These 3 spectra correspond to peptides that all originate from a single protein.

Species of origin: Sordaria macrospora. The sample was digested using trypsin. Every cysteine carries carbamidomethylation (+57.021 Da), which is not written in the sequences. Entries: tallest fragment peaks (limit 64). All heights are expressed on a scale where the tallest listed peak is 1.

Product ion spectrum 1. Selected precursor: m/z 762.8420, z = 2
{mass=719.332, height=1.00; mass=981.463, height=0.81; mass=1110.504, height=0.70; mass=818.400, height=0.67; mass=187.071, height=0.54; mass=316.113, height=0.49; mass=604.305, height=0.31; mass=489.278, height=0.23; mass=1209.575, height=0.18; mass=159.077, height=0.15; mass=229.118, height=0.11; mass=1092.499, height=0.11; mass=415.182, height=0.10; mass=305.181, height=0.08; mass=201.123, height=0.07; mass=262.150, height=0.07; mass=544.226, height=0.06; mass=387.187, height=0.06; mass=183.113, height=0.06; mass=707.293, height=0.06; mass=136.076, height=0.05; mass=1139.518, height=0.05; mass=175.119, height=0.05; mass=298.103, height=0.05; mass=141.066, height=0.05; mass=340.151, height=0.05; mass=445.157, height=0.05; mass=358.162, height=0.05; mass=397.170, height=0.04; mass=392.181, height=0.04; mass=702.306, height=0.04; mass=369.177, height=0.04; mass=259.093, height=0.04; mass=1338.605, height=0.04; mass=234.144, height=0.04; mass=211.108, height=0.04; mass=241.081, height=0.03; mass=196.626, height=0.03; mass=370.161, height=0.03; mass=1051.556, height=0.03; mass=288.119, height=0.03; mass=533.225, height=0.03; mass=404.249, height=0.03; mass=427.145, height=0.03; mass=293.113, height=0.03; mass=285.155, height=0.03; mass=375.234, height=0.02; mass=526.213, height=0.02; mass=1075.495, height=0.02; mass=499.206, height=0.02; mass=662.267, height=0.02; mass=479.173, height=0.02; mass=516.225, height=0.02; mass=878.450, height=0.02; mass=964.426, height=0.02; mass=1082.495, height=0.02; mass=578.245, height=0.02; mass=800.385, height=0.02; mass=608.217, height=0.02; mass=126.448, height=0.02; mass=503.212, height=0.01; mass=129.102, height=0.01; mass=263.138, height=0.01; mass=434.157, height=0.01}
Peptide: GEEVEYVN(+0.98)DNLSR
Confidence: firm
Ions assigned: y6 (719.332); y8 (981.463); y9 (1110.504); y7 (818.400); b2 (187.071); b3 (316.113); y5 (604.305); y4 (489.278); y10 (1209.575); a2 (159.077); int(EV) (229.118); y9-H2O (1092.499); b4 (415.182); int(LS) (201.123); y2 (262.150); b5 (544.226); a4 (387.187); int(LS-H2O) (183.113); b6 (707.293); Y immonium (136.076); y1 (175.119); b3-H2O (298.103); int(EEV-H2O) (340.151); int(EEV) (358.162); b4-H2O (397.170); int(VEY) (392.181); y6-NH3 (702.306); int(EE) (259.093); y11 (1338.605); int(EV-H2O) (211.108); int(EE-H2O) (241.081); a3 (288.119); int(EY) (293.113); y3 (375.234); b5-H2O (526.213); y7-H2O (800.385); int(YV) (263.138)

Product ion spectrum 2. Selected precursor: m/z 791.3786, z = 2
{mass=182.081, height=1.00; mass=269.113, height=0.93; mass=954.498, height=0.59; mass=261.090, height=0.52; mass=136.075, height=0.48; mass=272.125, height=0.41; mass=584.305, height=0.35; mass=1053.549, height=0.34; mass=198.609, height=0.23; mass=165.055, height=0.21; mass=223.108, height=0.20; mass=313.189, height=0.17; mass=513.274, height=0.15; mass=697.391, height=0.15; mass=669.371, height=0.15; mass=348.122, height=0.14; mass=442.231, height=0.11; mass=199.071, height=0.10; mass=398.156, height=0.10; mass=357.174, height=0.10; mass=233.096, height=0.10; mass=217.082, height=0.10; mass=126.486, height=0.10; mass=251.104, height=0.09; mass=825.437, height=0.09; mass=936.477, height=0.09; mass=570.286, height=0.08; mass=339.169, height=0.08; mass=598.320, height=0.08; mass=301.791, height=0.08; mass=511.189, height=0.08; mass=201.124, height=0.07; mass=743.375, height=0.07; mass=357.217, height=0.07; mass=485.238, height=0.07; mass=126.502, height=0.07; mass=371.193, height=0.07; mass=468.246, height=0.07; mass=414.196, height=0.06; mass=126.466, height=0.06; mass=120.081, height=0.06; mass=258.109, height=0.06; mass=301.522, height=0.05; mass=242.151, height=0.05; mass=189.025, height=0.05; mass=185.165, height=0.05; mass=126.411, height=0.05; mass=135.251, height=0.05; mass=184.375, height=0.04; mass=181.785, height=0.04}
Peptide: VGDIGAAIQEVMESY
Confidence: firm
Ions assigned: y1 (182.081); y2 (269.113); b10 (954.498); int(ME) (261.090); Y immonium (136.075); b3 (272.125); b7 (584.305); b11 (1053.549); int(AIQ) (313.189); b6 (513.274); b8 (697.391); int(MES) (348.122); b5 (442.231); int(ES-H2O) (199.071); y3 (398.156); int(ME-CO) (233.096); int(ES) (217.082); y2-H2O (251.104); b9 (825.437); b10-H2O (936.477); y4-H2O (511.189); int(IQE) (371.193); int(QE) (258.109); int(IQ) (242.151)

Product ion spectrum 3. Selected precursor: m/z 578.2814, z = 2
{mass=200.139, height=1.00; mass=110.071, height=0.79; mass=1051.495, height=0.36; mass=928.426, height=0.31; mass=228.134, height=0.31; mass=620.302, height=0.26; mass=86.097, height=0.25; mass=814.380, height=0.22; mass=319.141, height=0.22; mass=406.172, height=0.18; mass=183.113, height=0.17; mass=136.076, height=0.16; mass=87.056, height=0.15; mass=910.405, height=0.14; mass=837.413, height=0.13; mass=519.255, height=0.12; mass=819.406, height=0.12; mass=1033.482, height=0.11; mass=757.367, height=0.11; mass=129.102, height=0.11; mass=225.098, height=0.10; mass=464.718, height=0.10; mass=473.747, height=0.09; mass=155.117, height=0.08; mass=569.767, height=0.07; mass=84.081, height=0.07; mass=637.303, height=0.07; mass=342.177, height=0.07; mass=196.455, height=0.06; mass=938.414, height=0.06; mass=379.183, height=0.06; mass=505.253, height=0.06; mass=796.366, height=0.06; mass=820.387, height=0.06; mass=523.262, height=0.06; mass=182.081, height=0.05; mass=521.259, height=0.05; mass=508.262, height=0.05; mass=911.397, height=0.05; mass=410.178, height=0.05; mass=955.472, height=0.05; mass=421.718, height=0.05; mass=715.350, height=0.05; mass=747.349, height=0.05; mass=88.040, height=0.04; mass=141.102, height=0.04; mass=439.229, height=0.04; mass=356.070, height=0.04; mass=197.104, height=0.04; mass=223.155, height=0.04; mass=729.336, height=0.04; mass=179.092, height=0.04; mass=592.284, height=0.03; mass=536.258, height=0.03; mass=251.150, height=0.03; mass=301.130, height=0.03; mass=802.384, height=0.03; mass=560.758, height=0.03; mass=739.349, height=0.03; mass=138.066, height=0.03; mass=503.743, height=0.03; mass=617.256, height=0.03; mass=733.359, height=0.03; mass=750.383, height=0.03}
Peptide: NLNGHTISHY
Confidence: firm
Ions assigned: a2 (200.139); H immonium (110.071); y8 (928.426); b2 (228.134); y5 (620.302); L/I immonium (86.097); y7 (814.380); y2 (319.141); y3 (406.172); Y immonium (136.076); a1 (87.056); y8-H2O (910.405); b8 (837.413); y4 (519.255); b8-H2O (819.406); y6 (757.367); int(SH) (225.098); y8++ (464.718); precursor-NH3++ (569.767); b6 (637.303); b3 (342.177); y6++ (379.183); y7-H2O (796.366); b8-NH3 (820.387); y1 (182.081); y9++ (521.259); a5 (508.262); y8-NH3 (911.397); int(NGHT) (410.178); int(HTIS) (439.229); int(SH-CO) (197.104); b5 (536.258); y2-H2O (301.130); y6-H2O (739.349); b7-NH3 (733.359); b7 (750.383)

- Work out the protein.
  Methionine aminopeptidase 2 (SMACR_05580, A0A8S8ZGL3).

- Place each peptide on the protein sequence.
  GEEVEYVNDNLSR (89-101), VGDIGAAIQEVMESY (257-271), NLNGHTISHY (287-296).

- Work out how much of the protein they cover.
  38 out of 438 residues (9%).